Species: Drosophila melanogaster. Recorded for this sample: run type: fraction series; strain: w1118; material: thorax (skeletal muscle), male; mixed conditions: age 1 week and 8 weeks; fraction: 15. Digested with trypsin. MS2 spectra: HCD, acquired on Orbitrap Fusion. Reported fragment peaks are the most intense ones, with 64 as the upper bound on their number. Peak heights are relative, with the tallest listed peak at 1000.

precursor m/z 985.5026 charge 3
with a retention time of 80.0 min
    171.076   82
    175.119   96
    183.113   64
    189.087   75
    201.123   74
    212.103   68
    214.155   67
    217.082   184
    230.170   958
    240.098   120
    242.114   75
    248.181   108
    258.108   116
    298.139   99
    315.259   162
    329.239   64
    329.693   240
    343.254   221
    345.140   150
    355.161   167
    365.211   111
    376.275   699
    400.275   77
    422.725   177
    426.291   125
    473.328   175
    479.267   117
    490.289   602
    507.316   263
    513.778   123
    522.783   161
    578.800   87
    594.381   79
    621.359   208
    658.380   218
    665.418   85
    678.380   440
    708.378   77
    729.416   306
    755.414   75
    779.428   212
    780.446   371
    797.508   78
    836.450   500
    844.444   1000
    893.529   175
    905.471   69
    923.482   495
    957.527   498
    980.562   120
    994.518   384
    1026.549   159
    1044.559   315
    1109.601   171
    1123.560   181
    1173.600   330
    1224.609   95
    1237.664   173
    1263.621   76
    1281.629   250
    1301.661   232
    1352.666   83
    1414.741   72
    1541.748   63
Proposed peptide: (tmt)-IM(ox)PAADLSEQISTAGTEASGTGNMK(tmt) (firm, 99%)
Calculated monoisotopic mass: 2953.4778 Da; Error: +2.8 ppm; Explained intensity: 84%; Backbone bonds with an ion: 22 of 24; Neutral mass: 2953.486 Da
Interpreted peaks: 171.076 = internal-ST-H2O, 183.113 = internal-LS-H2O, 189.087 = internal-ST, 201.123 = internal-LS, 217.082 = internal-SE, 230.170 = intact tag, 240.098 = internal-EQ-H2O, 258.108 = internal-EQ, 315.259 = a1, 343.254 = b1, 345.140 = internal-SEQ, 355.161 = internal-PAAD, 376.275 = y1, 426.291 = b2-CH4SO, 490.289 = b2, 507.316 = y2, 594.381 = b4-CH4SO, 621.359 = y3, 658.380 = b4, 665.418 = b5-CH4SO, 678.380 = y4, 729.416 = b5, 779.428 = y5, 780.446 = b6-CH4SO, 836.450 = y6, 844.444 = b6, 893.529 = b7-CH4SO, 905.471 = y7-H2O, 923.482 = y7, 957.527 = b7, 980.562 = b8-CH4SO, 994.518 = y8, 1026.549 = b8-H2O, 1044.559 = b8, 1109.601 = b9-CH4SO, 1123.560 = y9, 1173.600 = b9, 1224.609 = y10, 1237.664 = b10-CH4SO, 1263.621 = y11-H2O, 1281.629 = y11, 1301.661 = b10, 1352.666 = y12, 1414.741 = b11